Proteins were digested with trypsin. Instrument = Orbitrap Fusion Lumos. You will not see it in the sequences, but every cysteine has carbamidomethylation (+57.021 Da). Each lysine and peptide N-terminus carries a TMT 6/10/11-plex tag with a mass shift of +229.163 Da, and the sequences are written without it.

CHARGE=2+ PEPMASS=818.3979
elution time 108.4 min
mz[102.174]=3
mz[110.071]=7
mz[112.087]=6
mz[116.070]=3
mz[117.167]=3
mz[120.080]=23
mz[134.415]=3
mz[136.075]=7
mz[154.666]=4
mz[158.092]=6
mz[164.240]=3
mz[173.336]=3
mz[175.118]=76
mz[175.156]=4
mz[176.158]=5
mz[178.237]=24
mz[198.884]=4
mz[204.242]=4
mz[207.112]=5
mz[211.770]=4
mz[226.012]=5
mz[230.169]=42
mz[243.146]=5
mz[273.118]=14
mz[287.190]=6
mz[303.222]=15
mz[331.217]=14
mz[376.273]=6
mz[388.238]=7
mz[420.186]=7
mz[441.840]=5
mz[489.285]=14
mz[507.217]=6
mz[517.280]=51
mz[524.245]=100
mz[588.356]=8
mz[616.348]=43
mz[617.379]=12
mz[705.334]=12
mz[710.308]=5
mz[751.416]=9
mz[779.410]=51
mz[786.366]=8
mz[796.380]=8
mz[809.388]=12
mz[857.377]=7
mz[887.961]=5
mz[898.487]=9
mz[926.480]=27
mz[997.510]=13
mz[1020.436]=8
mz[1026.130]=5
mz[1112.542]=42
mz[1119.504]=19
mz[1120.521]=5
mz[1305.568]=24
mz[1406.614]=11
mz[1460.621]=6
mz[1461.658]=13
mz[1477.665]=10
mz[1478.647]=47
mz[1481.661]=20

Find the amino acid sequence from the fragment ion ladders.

With m/z 818.3979 and charge 2+, the precursor has a neutral mass of 1634.781 Da.

Start at 19.018 (water plus a proton) and follow the y series from the C-terminus:
y1 175.118: +156.100 = R
y ion 524.245: +349.127 = maybe W + Y; order not shown
y ion 710.308: +186.063 = maybe W, or A + D, or E + G; order not shown
y ion 857.377: +147.069 = F
y ion 1020.436: +163.059 = Y
y ion 1119.504: +99.068 = V
y ion 1305.568: +186.064 = maybe W, or A + D, or E + G; order not shown
Gap from the last y ion to MH+: 330.22 = T with the terminal +229.16

From the N-terminus, the b series, with one proton (1.007) as its origin:
b1 331.217: +330.210 = T with the terminal +229.16
b2 388.238: +57.021 = G
b3 517.280: +129.042 = E
b4 616.348: +99.068 = V
b5 779.410: +163.062 = Y
b6 926.480: +147.070 = F
b7 997.510: +71.030 = A
b8 1112.542: +115.032 = D
b ion 1461.658: +349.116 = residues not identified by this step
Remainder from the last b ion to MH+ minus water: 156.12 = R

What the steps support is TGEVYFAD[349.116]R; they leave the rest open.

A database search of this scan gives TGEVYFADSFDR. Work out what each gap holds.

349.116: SFD, 349.127 by calculation
Its calculated mass is 1634.778 Da, and the precursor gives 1634.781.

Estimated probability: 99%
Peak labels: Imm-R-NH3 (112.087) | Imm-F (120.080) | Imm-Y (136.075) | y1-NH3 (158.092) | y1 (175.118) | intact tag (230.169) | y2-NH3 (273.118) | a1 (303.222) | b1 (331.217) | b2 (388.238) | y3-NH3 (420.186) | a3 (489.285) | y4-NH3 (507.217) | b3 (517.280) | y4 (524.245) | a4 (588.356) | b4 (616.348) | y6 (710.308) | a5 (751.416) | b5 (779.410) | p-H2O++ (809.388) | y7 (857.377) | a6 (898.487) | b6 (926.480) | b7 (997.510) | y8 (1020.436) | b8 (1112.542) | y9 (1119.504) | y11 (1305.568) | b11 (1461.658)